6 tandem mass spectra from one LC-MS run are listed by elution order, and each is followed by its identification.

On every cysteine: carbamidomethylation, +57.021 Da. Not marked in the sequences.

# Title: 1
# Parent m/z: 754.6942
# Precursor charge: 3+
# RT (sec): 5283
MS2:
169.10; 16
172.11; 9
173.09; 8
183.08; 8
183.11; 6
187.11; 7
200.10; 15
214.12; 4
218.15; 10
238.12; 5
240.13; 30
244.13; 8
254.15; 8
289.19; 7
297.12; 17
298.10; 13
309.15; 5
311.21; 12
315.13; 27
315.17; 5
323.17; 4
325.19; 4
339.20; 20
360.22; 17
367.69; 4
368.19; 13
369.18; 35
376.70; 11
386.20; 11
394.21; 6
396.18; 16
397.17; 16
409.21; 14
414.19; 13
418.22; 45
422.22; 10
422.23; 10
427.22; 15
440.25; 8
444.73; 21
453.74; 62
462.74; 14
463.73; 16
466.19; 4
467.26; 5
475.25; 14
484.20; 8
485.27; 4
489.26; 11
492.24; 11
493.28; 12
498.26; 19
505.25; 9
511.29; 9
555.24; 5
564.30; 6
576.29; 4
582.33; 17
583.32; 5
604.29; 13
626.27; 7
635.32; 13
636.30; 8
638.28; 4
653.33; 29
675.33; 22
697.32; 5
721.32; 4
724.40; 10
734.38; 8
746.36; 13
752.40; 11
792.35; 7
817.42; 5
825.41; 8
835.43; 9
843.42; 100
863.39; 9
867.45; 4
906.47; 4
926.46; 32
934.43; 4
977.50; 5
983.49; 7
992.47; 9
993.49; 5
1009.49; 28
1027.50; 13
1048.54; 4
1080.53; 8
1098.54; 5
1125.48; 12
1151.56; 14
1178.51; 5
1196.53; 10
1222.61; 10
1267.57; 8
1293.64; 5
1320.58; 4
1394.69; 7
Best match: QADVPAAVTAAAATT[Phospho]PAAEDAAAK
Est. probability: 0.98
Modifications: phosphorylation on T15
Matched intensity: 56%
Bonds covered: 15 of 23
Annotated peaks:
m/z 218.15: y2+ +AK
m/z 289.19: y3+ +A
m/z 360.22: y4+ +A
m/z 475.25: y5+ +D
m/z 604.29: y6+ +E
m/z 675.33: y7+ +A
m/z 746.36: y8+ +A
m/z 843.42: y9+ +P
m/z 422.22: y9++
m/z 1125.48: y11+ +TT[Phospho]
m/z 1196.53: y12+ +A
m/z 1267.57: y13+ +A
m/z 200.10: b2+ +QA
m/z 315.13: b3+ +D
m/z 653.33: b7+
m/z 752.40: b8+ +V
m/z 825.41: y9-H2O+
m/z 926.46: y10-H3PO4+
m/z 463.73: y10-H3PO4++
m/z 1027.50: y11-H3PO4+
m/z 1098.54: y12-H3PO4+
m/z 1178.51: y12-H2O+
m/z 1320.58: y14-H2O+
m/z 183.08: b2-NH3+
m/z 297.12: b3-H2O+
m/z 298.10: b3-NH3+
m/z 396.18: b4-H2O+
m/z 397.17: b4-NH3+
m/z 635.32: b7-H2O+
m/z 636.30: b7-NH3+
m/z 734.38: b8-H2O+
m/z 835.43: b9-H2O+
m/z 906.47: b10-H2O+
m/z 977.50: b11-H2O+
m/z 1048.54: b12-H2O+
m/z 172.11: a2+
m/z 724.40: a8+
m/z 169.10: int(PA)
m/z 173.09: int(TA)
m/z 214.12: int(AAA)
m/z 240.13: int(PAA)
m/z 244.13: int(TAA)
m/z 315.17: int(TAAA)
m/z 339.20: int(VPAA)
m/z 369.18: int(PAAE)
m/z 440.25: int(PAAVT)
m/z 484.20: int(PAAED)
m/z 511.29: int(PAAVTA)
m/z 555.24: int(PAAEDA)

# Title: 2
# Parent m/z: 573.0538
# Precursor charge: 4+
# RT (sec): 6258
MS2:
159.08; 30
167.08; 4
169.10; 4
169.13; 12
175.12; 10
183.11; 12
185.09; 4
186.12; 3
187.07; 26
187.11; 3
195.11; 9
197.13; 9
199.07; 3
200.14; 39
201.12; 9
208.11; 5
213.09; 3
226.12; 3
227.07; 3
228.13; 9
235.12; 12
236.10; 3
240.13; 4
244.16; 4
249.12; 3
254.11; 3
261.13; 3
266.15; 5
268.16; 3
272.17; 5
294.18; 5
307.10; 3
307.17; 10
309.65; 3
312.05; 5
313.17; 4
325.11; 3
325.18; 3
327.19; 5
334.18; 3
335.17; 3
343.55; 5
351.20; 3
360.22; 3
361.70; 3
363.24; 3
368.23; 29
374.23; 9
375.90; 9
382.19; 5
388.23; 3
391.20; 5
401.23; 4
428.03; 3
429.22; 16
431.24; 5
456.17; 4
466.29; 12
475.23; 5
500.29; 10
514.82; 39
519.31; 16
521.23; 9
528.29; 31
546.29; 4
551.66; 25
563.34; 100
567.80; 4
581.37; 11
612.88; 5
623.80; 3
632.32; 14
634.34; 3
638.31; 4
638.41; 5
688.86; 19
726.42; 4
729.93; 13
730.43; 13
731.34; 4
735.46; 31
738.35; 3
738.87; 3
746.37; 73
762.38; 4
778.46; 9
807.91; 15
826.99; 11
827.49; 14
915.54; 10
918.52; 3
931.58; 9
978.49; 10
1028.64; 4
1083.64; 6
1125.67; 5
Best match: DASS[Phospho]PVPPPHVPPPVPPLRPR
Est. probability: 0.85
Alternative assignments: DAS[Phospho]SPVPPPHVPPPVPPLRPR (prob. 0.15)
Same sequence; the site is what is uncertain.
Modifications: phosphorylation on S4
Matched intensity: 55%
Bonds covered: 12 of 20
Annotated peaks for the first candidate:
m/z 175.12: y1+ +R
m/z 272.17: y2+ +P
m/z 638.41: y5+ +PLR
m/z 735.46: y6+ +P
m/z 368.23: y6++
m/z 931.58: y8+ +PV
m/z 466.29: y8++
m/z 1028.64: y9+ +P
m/z 514.82: y9++
m/z 343.55: y9+++
m/z 1125.67: y10+ +P
m/z 563.34: y10++
m/z 375.90: y10+++
m/z 612.88: y11++ +V
m/z 729.93: y13++ +PH
m/z 778.46: y14++ +P
m/z 519.31: y14+++
m/z 826.99: y15++ +P
m/z 551.66: y15+++
m/z 187.07: b2+ +DA
m/z 159.08: a2+
m/z 169.13: int(PV-CO)
m/z 195.11: int(PP)
m/z 197.13: int(PV)
m/z 235.12: int(PH)
m/z 294.18: int(PVP)
m/z 334.18: int(PHV)
m/z 429.22: int(PPPH)
m/z 431.24: int(PPHV)
m/z 528.29: int(PPPHV)
m/z 730.43: y13++ 13C
m/z 827.49: y15++ 13C

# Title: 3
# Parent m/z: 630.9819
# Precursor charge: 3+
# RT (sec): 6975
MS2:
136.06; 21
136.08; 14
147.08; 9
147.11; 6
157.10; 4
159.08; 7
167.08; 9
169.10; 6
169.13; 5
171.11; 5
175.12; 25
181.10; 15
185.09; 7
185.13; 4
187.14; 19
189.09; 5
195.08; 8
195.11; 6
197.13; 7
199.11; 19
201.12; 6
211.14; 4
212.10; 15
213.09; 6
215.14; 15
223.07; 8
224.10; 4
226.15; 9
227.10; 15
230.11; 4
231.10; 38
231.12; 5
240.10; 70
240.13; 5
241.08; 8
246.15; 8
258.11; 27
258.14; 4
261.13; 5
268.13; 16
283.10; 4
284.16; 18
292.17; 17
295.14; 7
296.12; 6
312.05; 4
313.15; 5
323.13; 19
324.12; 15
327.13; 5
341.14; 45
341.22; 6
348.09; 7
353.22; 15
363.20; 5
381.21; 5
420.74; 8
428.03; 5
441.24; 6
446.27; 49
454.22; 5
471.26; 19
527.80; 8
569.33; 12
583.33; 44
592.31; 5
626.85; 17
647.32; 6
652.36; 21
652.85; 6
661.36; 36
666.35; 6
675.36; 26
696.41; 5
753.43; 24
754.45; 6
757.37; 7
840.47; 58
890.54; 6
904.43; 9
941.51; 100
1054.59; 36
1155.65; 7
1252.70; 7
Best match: EQTLS[Phospho]PTITSGLHSIAR
Est. probability: 0.98
Modifications: phosphorylation on S5
Matched intensity: 61%
Bonds covered: 12 of 16
Annotated peaks:
m/z 175.12: y1+ +R
m/z 246.15: y2+ +A
m/z 446.27: y4+ +SI
m/z 583.33: y5+ +H
m/z 292.17: y5++
m/z 696.41: y6+ +L
m/z 753.43: y7+ +G
m/z 840.47: y8+ +S
m/z 420.74: y8++
m/z 941.51: y9+ +T
m/z 471.26: y9++
m/z 1054.59: y10+ +I
m/z 527.80: y10++
m/z 1155.65: y11+ +T
m/z 1252.70: y12+ +P
m/z 626.85: y12++
m/z 258.11: b2+ +EQ
m/z 661.36: y13-H3PO4++
m/z 240.10: b2-H2O+
m/z 241.08: b2-NH3+
m/z 341.14: b3-H2O+
m/z 454.22: b4-H2O+
m/z 230.11: a2+
m/z 171.11: int(GL)
m/z 181.10: int(PT-H2O)
m/z 185.13: int(IA)
m/z 187.14: int(TL-CO)
m/z 189.09: int(TS)
m/z 197.13: int(TL-H2O)
m/z 199.11: int(PT)
m/z 201.12: int(SI)
m/z 215.14: int(TL)
m/z 240.13: int(SGL-H2O)
m/z 258.14: int(SGL)

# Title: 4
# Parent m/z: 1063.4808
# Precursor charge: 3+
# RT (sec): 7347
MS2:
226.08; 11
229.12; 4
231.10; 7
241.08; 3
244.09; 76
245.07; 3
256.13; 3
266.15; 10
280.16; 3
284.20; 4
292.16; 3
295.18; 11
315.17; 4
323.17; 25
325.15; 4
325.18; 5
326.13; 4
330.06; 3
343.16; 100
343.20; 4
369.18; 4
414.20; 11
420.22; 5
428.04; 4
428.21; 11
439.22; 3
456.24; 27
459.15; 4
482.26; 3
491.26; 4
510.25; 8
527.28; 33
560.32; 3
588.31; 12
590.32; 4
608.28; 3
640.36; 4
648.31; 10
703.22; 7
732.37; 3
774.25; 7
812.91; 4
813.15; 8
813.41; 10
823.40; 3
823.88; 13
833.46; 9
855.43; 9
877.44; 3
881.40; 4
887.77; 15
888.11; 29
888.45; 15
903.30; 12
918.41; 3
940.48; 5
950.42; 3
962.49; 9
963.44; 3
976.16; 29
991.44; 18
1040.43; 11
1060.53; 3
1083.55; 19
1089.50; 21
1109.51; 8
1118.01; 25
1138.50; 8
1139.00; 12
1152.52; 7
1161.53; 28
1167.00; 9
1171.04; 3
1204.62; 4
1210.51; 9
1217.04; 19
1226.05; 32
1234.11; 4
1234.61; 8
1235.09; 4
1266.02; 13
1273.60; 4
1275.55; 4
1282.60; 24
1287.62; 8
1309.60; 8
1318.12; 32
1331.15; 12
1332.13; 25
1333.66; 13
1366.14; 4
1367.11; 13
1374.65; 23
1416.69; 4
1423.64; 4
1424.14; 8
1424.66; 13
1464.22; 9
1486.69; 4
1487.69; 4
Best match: NEVIAIESGPVGYDS[Phospho]EDELEESRGTLGSR
Est. probability: 0.99
Modifications: phosphorylation on S15
Matched intensity: 56%
Bonds covered: 14 of 28
Annotated peaks:
m/z 590.32: y6+
m/z 833.46: y8+ +SR
m/z 962.49: y9+ +E
m/z 1204.62: y11+ +LE
m/z 1333.66: y12+ +E
m/z 1040.43: y18++
m/z 1138.50: y20++ +PV
m/z 1167.00: y21++ +G
m/z 1210.51: y22++ +S
m/z 1367.11: y25++ +AIE
m/z 1423.64: y26++ +I
m/z 244.09: b2+ +NE
m/z 343.16: b3+ +V
m/z 456.24: b4+ +I
m/z 527.28: b5+ +A
m/z 640.36: b6+ +I
m/z 823.88: y15-H3PO4++
m/z 881.40: y16-H3PO4++
m/z 991.44: y18-H3PO4++
m/z 1089.50: y20-H3PO4++
m/z 1118.01: y21-H3PO4++
m/z 1161.53: y22-H3PO4++
m/z 1226.05: y23-H3PO4++
m/z 1266.02: y23-H2O++
m/z 1282.60: y24-H3PO4++
m/z 1318.12: y25-H3PO4++
m/z 1374.65: y26-H3PO4++
m/z 226.08: b2-H2O+
m/z 325.15: b3-H2O+
m/z 326.13: b3-NH3+
m/z 439.22: b4-NH3+
m/z 510.25: b5-NH3+
m/z 315.17: a3+
m/z 229.12: int(EV)
m/z 245.07: int(ED)
m/z 284.20: int(VIA)
m/z 1139.00: y20++ 13C
m/z 1424.14: y26++ 13C

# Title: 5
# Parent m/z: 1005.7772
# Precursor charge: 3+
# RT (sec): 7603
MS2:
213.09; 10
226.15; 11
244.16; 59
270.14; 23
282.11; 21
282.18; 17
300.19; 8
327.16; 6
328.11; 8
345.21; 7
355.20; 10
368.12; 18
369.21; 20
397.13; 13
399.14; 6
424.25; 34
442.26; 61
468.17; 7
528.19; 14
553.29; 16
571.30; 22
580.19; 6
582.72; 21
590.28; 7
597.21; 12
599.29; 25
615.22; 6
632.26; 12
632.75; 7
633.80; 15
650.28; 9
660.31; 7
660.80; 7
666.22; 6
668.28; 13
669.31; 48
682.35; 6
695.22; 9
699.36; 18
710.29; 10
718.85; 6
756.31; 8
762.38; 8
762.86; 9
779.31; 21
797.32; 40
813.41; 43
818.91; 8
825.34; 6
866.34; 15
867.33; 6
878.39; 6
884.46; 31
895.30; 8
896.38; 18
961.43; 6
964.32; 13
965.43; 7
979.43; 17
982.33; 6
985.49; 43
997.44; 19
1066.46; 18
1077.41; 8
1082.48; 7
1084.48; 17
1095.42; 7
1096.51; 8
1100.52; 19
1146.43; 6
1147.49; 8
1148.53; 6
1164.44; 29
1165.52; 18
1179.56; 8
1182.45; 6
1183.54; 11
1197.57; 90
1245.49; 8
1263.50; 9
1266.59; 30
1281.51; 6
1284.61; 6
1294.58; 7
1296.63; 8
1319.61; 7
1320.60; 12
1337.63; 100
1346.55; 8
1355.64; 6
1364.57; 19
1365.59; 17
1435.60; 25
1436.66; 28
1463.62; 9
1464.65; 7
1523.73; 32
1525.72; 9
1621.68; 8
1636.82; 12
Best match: SLS[Phospho]PDDAESLSVLSVAS[Phospho]PDTANQEPTPK
Est. probability: 0.90
Alternative assignments: S[Phospho]LSPDDAESLSVLSVAS[Phospho]PDTANQEPTPK (prob. 0.05)
Same sequence; the site is what is uncertain.
Modifications: phosphorylation on S3 and phosphorylation on S17
Matched intensity: 68%
Bonds covered: 19 of 27
Annotated peaks for the first candidate:
m/z 244.16: y2+ +PK
m/z 345.21: y3+ +T
m/z 442.26: y4+ +P
m/z 571.30: y5+ +E
m/z 699.36: y6+ +Q
m/z 813.41: y7+ +N
m/z 985.49: y9+ +TA
m/z 1100.52: y10+ +D
m/z 1197.57: y11+ +P
m/z 599.29: y11++
m/z 1364.57: y12+ +S[Phospho]
m/z 1435.60: y13+ +A
m/z 1621.68: y15+ +SV
m/z 368.12: b3+ +SLS[Phospho]
m/z 695.22: b6+ +PDD
m/z 895.30: b8+ +AE
m/z 982.33: b9+ +S
m/z 1095.42: b10+ +L
m/z 1182.45: b11+ +S
m/z 1281.51: b12+ +V
m/z 226.15: y2-H2O+
m/z 424.25: y4-H2O+
m/z 553.29: y5-H2O+
m/z 1179.56: y11-H2O+
m/z 590.28: y11-H2O++
m/z 1266.59: y12-H3PO4+
m/z 1346.55: y12-H2O+
m/z 633.80: y12-H3PO4++
m/z 1337.63: y13-H3PO4+
m/z 669.31: y13-H3PO4++
m/z 718.85: y14-H3PO4++
m/z 1523.73: y15-H3PO4+
m/z 1636.82: y16-H3PO4+
m/z 818.91: y16-H3PO4++
m/z 270.14: b3-H3PO4+
m/z 668.28: b7-H3PO4+
m/z 797.32: b8-H3PO4+
m/z 964.32: b9-H2O+
m/z 997.44: b10-H3PO4+
m/z 1077.41: b10-H2O+
m/z 1084.48: b11-H3PO4+
m/z 1164.44: b11-H2O+
m/z 1183.54: b12-H3PO4+
m/z 1263.50: b12-H2O+
m/z 1296.63: b13-H3PO4+
m/z 1463.62: b14-H2O+
m/z 213.09: int(PD)
m/z 282.18: int(LSV-H2O)
m/z 300.19: int(LSV)
m/z 328.11: int(PDD)
m/z 528.19: int(PDDAE)
m/z 615.22: int(PDDAES)

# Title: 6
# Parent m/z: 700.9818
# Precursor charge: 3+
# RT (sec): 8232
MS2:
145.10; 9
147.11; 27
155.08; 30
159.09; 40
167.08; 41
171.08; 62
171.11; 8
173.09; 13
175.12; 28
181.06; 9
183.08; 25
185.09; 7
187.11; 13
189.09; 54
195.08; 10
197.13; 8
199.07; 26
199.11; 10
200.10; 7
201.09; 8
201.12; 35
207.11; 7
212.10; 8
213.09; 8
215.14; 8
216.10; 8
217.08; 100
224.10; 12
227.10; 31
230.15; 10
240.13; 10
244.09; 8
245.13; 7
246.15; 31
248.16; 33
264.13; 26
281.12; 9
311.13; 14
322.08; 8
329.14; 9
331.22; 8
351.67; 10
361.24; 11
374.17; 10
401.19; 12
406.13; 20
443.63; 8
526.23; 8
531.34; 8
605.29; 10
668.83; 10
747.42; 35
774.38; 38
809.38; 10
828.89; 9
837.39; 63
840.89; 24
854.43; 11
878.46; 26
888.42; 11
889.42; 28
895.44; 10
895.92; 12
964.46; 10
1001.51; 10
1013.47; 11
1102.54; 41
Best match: TDLGS[Phospho]PNSFSHMSEGILTK
Est. probability: 0.99
Modifications: phosphorylation on S5
Matched intensity: 38%
Bonds covered: 10 of 18
Annotated peaks:
m/z 147.11: y1+ +K
m/z 248.16: y2+ +T
m/z 361.24: y3+ +L
m/z 531.34: y5+ +GI
m/z 747.42: y7+ +SE
m/z 878.46: y8+ +M
m/z 1102.54: y10+ +SH
m/z 668.83: y12++ +SF
m/z 774.38: y14++ +PN
m/z 217.08: b2+ +TD
m/z 230.15: y2-H2O+
m/z 837.39: y16-H3PO4++
m/z 199.07: b2-H2O+
m/z 189.09: a2+
m/z 322.08: int(GS[Phospho]P)

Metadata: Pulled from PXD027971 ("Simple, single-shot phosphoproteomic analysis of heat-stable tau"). The study's record names Macaca mulatta and Rattus norvegicus. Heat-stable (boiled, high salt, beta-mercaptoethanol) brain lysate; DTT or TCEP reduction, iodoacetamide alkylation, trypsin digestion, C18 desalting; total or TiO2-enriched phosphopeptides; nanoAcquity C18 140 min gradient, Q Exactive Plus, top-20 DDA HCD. Enzymatic digestion was performed using trypsin.